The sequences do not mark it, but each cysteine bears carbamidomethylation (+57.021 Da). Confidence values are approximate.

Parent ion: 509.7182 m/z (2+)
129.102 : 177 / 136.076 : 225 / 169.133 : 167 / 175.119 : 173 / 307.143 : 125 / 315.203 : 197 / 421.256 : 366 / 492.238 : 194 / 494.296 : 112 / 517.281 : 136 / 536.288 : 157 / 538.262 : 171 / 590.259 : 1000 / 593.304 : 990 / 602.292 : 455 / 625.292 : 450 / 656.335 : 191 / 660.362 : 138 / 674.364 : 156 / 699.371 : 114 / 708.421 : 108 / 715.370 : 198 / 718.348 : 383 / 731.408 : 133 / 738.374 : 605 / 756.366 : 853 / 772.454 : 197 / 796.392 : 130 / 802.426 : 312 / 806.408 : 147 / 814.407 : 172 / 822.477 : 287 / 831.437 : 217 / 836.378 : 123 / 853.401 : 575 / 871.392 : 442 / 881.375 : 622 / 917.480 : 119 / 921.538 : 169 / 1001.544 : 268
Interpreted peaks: 175.119 y(1)+ +R | 421.256 y(3)+ +FV | 536.288 y(4)+ +D | 593.304 y(5)+ +G | 756.366 y(6)+ +Y | 871.392 y(7)+ +D | 136.076 imm Y
Putative peptide: M(ox)DYGDFVR - very high, 99%
Modified residues: oxidation on M1
Monoisotopic mass: 1017.4226 Da
Mass error: -0.7 ppm
Intensity explained: 27%
Neutral mass: 1017.422 Da
Order not shown by the fragments: F6-V7

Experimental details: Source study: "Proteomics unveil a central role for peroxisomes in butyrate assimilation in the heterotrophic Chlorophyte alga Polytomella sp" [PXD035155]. The sample was taken from Polytomella sp. SAG 198.80. Recorded for this sample: strain: SAG 198.80; material: cells; medium: HAP medium with acetate (1 gC/L); time: exponential growth phase. The proteins were cleaved with trypsin. Which instrument? Q Exactive HF.